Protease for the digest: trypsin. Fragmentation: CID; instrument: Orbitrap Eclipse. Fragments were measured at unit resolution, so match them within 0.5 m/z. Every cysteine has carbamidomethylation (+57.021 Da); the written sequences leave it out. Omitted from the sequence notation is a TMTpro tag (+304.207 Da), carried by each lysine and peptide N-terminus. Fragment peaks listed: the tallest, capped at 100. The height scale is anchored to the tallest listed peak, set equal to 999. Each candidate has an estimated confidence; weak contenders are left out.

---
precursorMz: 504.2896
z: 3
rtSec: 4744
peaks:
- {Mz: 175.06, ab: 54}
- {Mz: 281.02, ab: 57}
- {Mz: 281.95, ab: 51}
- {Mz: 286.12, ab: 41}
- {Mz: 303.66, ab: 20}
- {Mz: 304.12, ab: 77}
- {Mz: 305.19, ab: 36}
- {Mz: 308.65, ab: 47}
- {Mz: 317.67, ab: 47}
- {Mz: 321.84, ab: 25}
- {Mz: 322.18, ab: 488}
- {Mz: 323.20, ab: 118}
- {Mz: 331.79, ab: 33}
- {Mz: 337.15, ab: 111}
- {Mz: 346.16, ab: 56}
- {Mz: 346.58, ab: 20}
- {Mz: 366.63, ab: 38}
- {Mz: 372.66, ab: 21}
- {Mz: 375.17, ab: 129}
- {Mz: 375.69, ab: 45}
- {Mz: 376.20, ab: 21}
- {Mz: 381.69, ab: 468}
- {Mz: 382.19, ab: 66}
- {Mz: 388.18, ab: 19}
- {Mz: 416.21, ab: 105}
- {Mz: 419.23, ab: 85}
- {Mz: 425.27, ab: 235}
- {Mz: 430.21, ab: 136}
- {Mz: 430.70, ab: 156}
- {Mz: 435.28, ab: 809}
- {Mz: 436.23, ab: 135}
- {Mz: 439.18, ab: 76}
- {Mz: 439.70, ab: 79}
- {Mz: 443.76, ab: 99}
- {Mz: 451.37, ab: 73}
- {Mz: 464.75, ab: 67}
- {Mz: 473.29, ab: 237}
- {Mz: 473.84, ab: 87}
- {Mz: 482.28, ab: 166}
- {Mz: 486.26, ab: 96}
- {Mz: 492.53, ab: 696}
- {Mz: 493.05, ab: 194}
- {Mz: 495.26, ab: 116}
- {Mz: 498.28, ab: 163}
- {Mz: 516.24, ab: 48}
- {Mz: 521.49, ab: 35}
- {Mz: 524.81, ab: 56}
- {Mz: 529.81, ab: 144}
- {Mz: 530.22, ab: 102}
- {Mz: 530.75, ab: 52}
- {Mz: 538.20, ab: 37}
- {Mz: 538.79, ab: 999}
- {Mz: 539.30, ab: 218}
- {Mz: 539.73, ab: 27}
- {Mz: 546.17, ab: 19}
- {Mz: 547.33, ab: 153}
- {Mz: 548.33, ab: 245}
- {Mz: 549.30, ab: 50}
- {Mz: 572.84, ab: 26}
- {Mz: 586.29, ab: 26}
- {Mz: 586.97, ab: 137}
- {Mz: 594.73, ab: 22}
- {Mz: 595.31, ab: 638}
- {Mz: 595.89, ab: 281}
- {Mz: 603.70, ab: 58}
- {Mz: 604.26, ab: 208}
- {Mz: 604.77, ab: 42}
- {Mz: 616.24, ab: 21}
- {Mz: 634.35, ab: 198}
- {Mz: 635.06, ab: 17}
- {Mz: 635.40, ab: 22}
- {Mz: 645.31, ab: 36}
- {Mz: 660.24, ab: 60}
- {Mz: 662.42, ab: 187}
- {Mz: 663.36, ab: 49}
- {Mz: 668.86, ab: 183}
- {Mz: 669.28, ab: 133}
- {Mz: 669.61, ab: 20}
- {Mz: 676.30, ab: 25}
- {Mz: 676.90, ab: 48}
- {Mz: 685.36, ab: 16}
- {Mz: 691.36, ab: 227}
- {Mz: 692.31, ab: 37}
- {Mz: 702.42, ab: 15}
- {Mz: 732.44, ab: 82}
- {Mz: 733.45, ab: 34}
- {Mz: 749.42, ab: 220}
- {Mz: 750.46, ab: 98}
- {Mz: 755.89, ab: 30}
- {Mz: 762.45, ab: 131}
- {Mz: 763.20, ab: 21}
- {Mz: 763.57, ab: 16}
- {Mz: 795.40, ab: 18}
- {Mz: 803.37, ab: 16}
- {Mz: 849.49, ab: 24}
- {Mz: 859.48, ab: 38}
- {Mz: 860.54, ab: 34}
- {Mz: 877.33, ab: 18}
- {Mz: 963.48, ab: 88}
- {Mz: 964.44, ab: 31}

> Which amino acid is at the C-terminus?
That is arginine (R).

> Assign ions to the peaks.
175.06	y(1)+
322.18	y(2)+
435.28	y(3)+
548.33	y(4)+
662.42	y(5)+
331.79	y(5)++
749.42	y(6)+
375.17	y(6)++
547.33	b(2)+
634.35	b(3)+
691.36	b(4)+
762.45	b(5)+
381.69	b(5)++
849.49	b(6)+
425.27	b(6)++
963.48	b(7)+
482.28	b(7)++
538.79	b(8)++
595.31	b(9)++
668.86	b(10)++
304.12	y(2)-H2O+
732.44	y(6)-NH3+
416.21	b(6)-H2O++
473.29	b(7)-H2O++
529.81	b(8)-H2O++
498.28	parent-H2O+++
436.23	y(3)+ isotope
549.30	y(4)+ isotope
692.31	b(4)+ isotope
733.45	y(6)-NH3+ isotope
750.46	y(6)+ isotope

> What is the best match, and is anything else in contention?
ELSGASNILFR
Match confidence: high, 99%

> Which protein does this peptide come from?
2,3,4,5-tetrahydropyridine-2,6-dicarboxylate N-succinyltransferase (dapD, A0A291Q5Z2), residues 291 to 301.

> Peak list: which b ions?
b2, b3, b4, b5, b6, b7, b8, b9 and b10.

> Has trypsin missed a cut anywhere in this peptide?
There are none.